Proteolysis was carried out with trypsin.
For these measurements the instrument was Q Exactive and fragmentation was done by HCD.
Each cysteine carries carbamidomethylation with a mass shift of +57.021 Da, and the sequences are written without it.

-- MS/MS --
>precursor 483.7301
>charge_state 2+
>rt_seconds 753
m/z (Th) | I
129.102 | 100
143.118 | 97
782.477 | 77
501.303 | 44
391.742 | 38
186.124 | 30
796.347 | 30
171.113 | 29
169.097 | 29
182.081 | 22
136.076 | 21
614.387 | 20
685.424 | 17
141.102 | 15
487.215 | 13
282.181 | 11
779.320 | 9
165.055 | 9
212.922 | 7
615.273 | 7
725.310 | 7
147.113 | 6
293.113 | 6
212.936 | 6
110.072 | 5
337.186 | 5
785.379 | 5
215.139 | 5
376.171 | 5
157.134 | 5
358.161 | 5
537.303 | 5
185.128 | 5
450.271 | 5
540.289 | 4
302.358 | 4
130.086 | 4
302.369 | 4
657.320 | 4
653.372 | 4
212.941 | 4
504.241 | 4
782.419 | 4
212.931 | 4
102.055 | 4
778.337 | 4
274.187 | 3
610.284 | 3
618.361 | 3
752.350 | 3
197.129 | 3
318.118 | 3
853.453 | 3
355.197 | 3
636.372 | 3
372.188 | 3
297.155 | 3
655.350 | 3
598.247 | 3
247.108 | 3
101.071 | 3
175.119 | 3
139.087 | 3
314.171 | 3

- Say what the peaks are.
  - 182.08: y(1)
- 610.28: y(5)
- 725.31: y(6)
- 796.35: y(7)
- 171.11: b(2)
- 657.32: b(7)
- 785.38: b(8)
- 293.11: y(2)-NH3
- 778.34: y(7)-H2O
- 779.32: y(7)-NH3
- 143.12: a(2)
- 372.19: int(ADKG)
- 101.07: Imm-Q
- 136.08: Imm-Y

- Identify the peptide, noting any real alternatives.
  1. GLADKGDQY	99%

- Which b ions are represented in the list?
  b2, b7 and b8.